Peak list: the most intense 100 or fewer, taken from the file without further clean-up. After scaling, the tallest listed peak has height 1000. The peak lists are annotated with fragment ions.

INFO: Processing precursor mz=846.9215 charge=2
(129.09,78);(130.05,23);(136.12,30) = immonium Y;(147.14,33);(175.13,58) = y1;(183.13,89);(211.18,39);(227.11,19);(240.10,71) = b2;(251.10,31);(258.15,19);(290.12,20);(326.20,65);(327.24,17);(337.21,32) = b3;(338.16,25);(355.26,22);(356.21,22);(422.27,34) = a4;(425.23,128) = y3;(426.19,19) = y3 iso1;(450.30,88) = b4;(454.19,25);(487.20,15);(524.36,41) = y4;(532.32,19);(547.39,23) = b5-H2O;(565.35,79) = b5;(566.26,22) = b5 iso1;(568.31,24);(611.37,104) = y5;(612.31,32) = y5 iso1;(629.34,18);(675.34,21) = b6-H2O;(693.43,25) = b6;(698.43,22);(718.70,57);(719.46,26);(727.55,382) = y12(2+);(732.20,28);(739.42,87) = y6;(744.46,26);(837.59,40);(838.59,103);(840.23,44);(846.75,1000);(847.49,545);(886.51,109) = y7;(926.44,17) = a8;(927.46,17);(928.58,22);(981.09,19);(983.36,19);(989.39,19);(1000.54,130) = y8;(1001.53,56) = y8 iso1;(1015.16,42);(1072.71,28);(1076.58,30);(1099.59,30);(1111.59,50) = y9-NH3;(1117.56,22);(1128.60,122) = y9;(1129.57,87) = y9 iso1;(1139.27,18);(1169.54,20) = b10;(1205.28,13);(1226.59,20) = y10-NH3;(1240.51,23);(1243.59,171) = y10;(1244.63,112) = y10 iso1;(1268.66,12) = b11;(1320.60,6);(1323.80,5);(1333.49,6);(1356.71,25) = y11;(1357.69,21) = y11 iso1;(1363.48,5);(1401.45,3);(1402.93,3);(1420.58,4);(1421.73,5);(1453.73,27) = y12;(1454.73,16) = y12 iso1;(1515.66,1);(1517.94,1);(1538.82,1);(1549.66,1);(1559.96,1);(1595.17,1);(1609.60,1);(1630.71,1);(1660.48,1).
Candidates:
- [Gln->pyro-Glu]-QKPIDQNFQSVSYR - 99%
Modified residues: cyclisation to pyroglutamate on the N-terminus | Elemental formula: C75H113N21O24 | Theoretical neutral mass: 1691.8267 Da | Share of listed intensity explained: 44% | Backbone bonds with an ion: 11 of 13 | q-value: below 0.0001 | Protein match: Protein Shroom4 (Shroom4, Q1W617) | Residues: 797-810 | Observed mass: 1691.828 Da

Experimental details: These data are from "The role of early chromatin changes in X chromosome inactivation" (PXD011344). The sample originates from Mus musculus. The sample: strain: TX1072 female embryonic stem cell line or derived clone; material: embryonic stem cell nuclear extract; extract: anti-FLAG immunoprecipitation, on-bead digest. Protein digestion was performed with trypsin. Instrument used: Orbitrap Fusion. Fragmentation used: HCD. Fragment m/z values are accurate only to about 0.5.